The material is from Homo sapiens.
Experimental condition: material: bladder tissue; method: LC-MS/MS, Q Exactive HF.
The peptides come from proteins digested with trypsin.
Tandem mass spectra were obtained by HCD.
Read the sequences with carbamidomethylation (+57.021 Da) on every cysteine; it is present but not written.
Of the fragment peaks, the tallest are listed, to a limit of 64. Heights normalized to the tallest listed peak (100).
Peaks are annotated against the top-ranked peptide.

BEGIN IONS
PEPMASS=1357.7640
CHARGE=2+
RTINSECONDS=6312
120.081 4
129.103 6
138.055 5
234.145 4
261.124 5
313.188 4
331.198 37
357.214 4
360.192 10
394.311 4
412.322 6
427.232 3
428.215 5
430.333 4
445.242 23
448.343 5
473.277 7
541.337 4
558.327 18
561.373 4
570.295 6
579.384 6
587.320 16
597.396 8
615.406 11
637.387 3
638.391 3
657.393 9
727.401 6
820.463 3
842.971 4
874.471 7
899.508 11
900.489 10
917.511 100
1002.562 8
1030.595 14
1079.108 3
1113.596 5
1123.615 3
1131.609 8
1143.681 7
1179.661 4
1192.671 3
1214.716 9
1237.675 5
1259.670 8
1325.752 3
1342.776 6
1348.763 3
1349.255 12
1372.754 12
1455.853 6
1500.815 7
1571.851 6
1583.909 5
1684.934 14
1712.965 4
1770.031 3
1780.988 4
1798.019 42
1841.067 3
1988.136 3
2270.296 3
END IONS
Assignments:
  120.081 imm F
  129.103 y1-H2O+
  234.145 y2+
  261.124 int(PY)
  313.188 y3-H2O+
  331.198 y3+
  357.214 b3+
  360.192 int(PYV)
  427.232 y4-H2O+
  428.215 y4-NH3+
  445.242 y4+
  473.277 int(IPYV)
  541.337 b5+
  558.327 y5+
  587.320 int(PYVLN)
  657.393 y6+
  727.401 b7+
  820.463 y7+
  842.971 b15++
  874.471 b8+
  899.508 b16++
  900.489 y8-NH3+
  917.511 y8+
  1002.562 b9+
  1030.595 y9+
  1079.108 b19++
  1113.596 b10-H2O+
  1131.609 b10+
  1143.681 y10+
  1179.661 y21++
  1192.671 b21++
  1214.716 y11+
  1259.670 b11+
  1325.752 y12-NH3+
  1342.776 y12+
  1348.763 parent-H2O++
  1349.255 parent-NH3++
  1372.754 b12+
  1455.853 y13+
  1500.815 b13+
  1571.851 b14+
  1583.909 y14+
  1684.934 b15+
  1712.965 y15+
  1770.031 a16+
  1780.988 b16-NH3+
  1798.019 b16+
  1841.067 y16+
  1988.136 y17+
  2270.296 b20+
Top hit: LKDIAGEFKEQLQALIPYVLNPSK
Confidence: very strong, 99%
Mods: none | Elemental formula: C126H204N30O36 | Precursor mass error: +2.9 ppm | Matched intensity: 88% | Residues whose order the peaks leave open: L1-D3, I4-A5, G6-E7, S23-K24